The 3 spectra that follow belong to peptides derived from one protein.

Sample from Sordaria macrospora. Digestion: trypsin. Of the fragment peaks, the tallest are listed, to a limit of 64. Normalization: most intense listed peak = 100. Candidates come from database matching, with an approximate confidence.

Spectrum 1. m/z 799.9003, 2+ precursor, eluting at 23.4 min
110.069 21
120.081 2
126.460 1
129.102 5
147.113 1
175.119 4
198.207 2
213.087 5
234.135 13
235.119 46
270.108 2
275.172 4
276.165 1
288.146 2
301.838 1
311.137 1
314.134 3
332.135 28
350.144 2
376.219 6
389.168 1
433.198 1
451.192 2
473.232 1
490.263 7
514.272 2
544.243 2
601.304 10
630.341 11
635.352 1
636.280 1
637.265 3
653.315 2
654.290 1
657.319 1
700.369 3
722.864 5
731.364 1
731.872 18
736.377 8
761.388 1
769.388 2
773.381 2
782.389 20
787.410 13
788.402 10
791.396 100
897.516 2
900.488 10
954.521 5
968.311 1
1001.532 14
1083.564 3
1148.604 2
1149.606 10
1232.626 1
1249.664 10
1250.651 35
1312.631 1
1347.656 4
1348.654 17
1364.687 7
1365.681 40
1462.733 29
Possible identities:
1) HPDTFTLSVSHTTR	almost certain, 99%
Fragment ions: 110.069 imm(H), 120.081 imm(F), 175.119 y1, 213.087 internal PD, 235.119 b2, 276.165 y2, 314.134 internal PDT, 332.135 b3-H2O, 350.144 b3, 451.192 b4, 514.272 y4, 601.304 y5, 653.315 b12-H2O++, 700.369 y6, 722.864 y13-NH3++, 731.364 y13++, 769.388 y7-H2O, 787.410 y7, 791.396 precursor-NH3++, 900.488 y8, 1001.532 y9, 1148.604 y10, 1232.626 y11-NH3, 1249.664 y11, 1347.656 y12-NH3, 1364.687 y12

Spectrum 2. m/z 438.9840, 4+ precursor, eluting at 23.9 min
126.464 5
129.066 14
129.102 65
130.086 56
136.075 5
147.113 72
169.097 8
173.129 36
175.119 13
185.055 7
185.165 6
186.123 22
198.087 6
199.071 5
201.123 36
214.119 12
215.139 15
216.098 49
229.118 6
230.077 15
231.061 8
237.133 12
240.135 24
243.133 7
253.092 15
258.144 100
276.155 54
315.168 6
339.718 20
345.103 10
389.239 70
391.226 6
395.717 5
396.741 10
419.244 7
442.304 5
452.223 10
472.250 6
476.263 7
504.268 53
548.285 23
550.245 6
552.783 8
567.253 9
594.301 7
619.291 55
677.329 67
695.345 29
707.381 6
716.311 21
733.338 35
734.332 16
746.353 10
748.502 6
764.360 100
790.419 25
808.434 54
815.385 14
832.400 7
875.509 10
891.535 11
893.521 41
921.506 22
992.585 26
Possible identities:
1) TNVHDKIIVNDDLEK	almost certain, 99%
Fragment ions: 129.102 y1-H2O, 130.086 y1-NH3, 147.113 y1, 186.123 internal NV-CO, 198.087 b2-H2O, 199.071 b2-NH3, 201.123 internal DL-CO, 214.119 internal NV, 215.139 internal LE-CO, 216.098 b2, 229.118 internal DL, 230.077 internal ND, 231.061 internal DD, 237.133 internal VH, 243.133 internal LE, 253.092 internal HD, 258.144 y2-H2O, 276.155 y2, 315.168 b3, 345.103 internal NDD, 389.239 y3, 395.717 b7-H2O++, 452.223 b4, 504.268 y4, 567.253 b5, 619.291 y5, 677.329 b6-H2O, 695.345 b6, 716.311 y6-NH3, 733.338 y6, 790.419 b7-H2O, 808.434 b7, 815.385 y7-NH3, 832.400 y7, 893.521 a8, 921.506 b8

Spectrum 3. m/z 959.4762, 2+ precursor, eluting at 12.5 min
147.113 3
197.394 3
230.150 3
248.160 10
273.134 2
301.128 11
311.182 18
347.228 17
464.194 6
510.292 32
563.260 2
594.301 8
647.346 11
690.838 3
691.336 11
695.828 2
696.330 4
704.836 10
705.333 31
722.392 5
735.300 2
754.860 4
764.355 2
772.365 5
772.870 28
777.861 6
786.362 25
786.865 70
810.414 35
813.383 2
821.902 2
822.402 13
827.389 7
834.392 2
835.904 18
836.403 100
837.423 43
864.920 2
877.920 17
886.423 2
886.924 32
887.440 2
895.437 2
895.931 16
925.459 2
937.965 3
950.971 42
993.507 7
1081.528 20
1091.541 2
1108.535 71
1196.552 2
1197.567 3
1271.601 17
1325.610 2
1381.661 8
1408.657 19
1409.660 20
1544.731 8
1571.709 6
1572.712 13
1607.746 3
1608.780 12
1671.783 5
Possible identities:
1) GPRPGEKDGVDYHYVTK	almost certain, 98%
Fragment ions: 147.113 y1, 230.150 y2-H2O, 248.160 y2, 273.134 internal YH-CO, 301.128 internal YH, 311.182 b3, 347.228 y3, 464.194 internal YHY, 510.292 y4, 563.260 internal YHYV, 594.301 b6, 647.346 y5, 695.828 b13-H2O++, 704.836 b13++, 722.392 b7, 786.362 b14++, 810.414 y6, 827.389 b15-NH3++, 835.904 b15++, 837.423 b8, 886.423 b16++, 950.971 precursor-NH3++, 993.507 b10, 1081.528 y9, 1108.535 b11, 1196.552 y10, 1271.601 b12, 1408.657 b13, 1409.660 b13 isotope, 1571.709 b14

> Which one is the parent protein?
guanylate kinase (SMACR_01050, A0A8S8ZW15).

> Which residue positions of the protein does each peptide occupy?
HPDTFTLSVSHTTR (52-65), GPRPGEKDGVDYHYVTK (66-82), TNVHDKIIVNDDLEK (185-199).

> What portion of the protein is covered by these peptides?
Coverage 22% (46/213 residues).